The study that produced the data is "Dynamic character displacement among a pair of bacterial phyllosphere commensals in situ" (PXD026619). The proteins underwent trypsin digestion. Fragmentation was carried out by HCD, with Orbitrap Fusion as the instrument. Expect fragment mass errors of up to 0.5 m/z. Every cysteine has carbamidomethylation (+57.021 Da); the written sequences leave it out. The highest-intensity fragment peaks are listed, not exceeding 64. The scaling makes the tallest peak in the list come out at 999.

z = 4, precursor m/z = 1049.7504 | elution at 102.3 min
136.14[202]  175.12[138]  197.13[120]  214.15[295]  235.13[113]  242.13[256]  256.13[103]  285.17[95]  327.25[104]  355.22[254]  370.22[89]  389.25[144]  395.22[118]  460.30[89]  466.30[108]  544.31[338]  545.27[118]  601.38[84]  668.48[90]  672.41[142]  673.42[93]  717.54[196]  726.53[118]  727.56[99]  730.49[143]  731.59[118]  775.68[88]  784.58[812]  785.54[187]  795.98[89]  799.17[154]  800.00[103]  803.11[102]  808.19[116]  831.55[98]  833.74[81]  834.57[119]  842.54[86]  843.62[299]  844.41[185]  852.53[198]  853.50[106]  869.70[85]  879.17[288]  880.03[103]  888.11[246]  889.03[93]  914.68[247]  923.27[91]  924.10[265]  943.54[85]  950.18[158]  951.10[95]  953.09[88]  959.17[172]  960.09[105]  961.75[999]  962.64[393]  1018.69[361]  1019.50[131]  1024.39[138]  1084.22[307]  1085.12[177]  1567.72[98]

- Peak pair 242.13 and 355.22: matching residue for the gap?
  A difference of 113.09 is observed; it matches leucine or isoleucine (L/I), residue mass 113.08.

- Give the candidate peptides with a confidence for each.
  {"QLIGAYFCHEYSYAAAALMNPSAVPHFDQTGIQPGSQR": 0.99}

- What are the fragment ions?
  - 175.12: y1 +R
- 544.31: y5
- 672.41: y6 +Q
- 842.54: y8 +GI
- 943.54: y9 +T
- 1567.72: y14
- 869.70: y16²⁺ +AV
- 961.75: y18²⁺ +PS
- 1018.69: y19²⁺ +N
- 1084.22: y20²⁺ +M
- 242.13: b2 +QL
- 355.22: b3 +I
- 852.53: b14²⁺
- 888.11: b15²⁺ +A
- 959.17: b17²⁺ +AA
- 285.17: y2-H2O
- 395.22: b4-NH3
- 466.30: b5-NH3
- 214.15: a2
- 327.25: a3
- 784.58: y22³⁺ or y14²⁺
- 136.14: imm. Y
- 545.27: y5 iso1

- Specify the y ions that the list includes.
  y1, y5, y6, y8, y9, y14, y16, y18, y19 and y20.

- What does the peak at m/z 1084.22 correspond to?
  That peak, m/z 1084.22, is y20²⁺: the last 20 residues (MNPSAVPHFDQTGIQPGSQR), charge 2+.

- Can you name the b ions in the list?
  b2, b3, b14, b15 and b17.

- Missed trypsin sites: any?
  It has none.